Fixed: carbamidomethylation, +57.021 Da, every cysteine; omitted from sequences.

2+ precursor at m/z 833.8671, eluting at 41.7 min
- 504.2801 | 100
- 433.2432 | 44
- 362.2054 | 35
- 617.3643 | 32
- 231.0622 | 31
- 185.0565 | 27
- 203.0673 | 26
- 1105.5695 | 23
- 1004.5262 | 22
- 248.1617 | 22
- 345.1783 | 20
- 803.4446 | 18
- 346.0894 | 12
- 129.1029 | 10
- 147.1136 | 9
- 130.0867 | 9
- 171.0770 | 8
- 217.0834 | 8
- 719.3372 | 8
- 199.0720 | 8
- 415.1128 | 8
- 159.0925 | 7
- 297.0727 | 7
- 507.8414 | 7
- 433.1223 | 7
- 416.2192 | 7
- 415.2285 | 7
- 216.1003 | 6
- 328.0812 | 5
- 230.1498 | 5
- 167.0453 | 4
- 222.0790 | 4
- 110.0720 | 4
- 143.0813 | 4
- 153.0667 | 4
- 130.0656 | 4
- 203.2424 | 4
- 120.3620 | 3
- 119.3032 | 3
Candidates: {"DDDSETSNWIAANTK": 0.99}
Modifications: none | Molecular formula: C68H103N19O30 | Calculated monoisotopic mass: 1665.7118 Da | Error: +4.7 ppm | Explained intensity: 85% | Bonds covered: 12 of 14 | Organism: Homo sapiens | Order not fixed by the main ion series: S7-N8
Fragment annotation: y1 at 147.1136, y2 at 248.1617, y3 at 362.2054, y4 at 433.2432, y5 at 504.2801, y6 at 617.3643, y7 at 803.4446, y9 at 1004.5262, y10 at 1105.5695, b2 at 231.0622, b3 at 346.0894, b4 at 433.1223, y1-H2O at 129.1029, y1-NH3 at 130.0867, y2-H2O at 230.1498, y3-NH3 at 345.1783, y4-H2O at 415.2285, y4-NH3 at 416.2192, b3-H2O at 328.0812, b4-H2O at 415.1128, a2 at 203.0673, internal AA at 143.0813, internal SE-H2O at 199.0720, internal NT at 216.1003, internal SE at 217.0834, Imm-W at 159.0925

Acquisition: The sample derives from Homo sapiens. Tandem mass spectra were obtained by HCD.